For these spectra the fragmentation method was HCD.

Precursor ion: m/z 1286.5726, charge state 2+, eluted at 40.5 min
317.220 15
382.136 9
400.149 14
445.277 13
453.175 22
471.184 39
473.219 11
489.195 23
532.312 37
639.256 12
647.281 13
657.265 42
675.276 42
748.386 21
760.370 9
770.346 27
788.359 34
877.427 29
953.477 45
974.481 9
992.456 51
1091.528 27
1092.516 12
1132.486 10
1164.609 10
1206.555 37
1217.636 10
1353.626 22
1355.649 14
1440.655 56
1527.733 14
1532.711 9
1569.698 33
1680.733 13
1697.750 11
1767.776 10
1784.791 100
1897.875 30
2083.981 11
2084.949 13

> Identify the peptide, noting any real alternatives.
SDGGTAWISQESFDVDETDSGAGLK
Confidence: 0.99
Alternatives: none

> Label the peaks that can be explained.
ion	m/z
y(3)	317.22
y(5)	445.28
y(6)	532.31
y(8)	748.39
y(9)	877.43
y(10)	992.46
y(11)	1091.53
y(12)	1206.56
y(13)	1353.63
y(14)	1440.66
y(15)	1569.70
y(16)	1697.75
y(17)	1784.79
y(18)	1897.88
b(6)	489.20
b(7)	675.28
b(8)	788.36
b(11)	1132.49
y(16)-17	1680.73
y(17)-17	1767.78
b(5)-18	400.15
b(6)-18	471.18
b(7)-18	657.27
b(8)-18	770.35
a(7)	647.28
a(8)	760.37

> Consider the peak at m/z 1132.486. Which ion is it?
Peak at m/z 1132.486, assigned b(11): the first 11 residues (SDGGTAWISQE), charge 1+.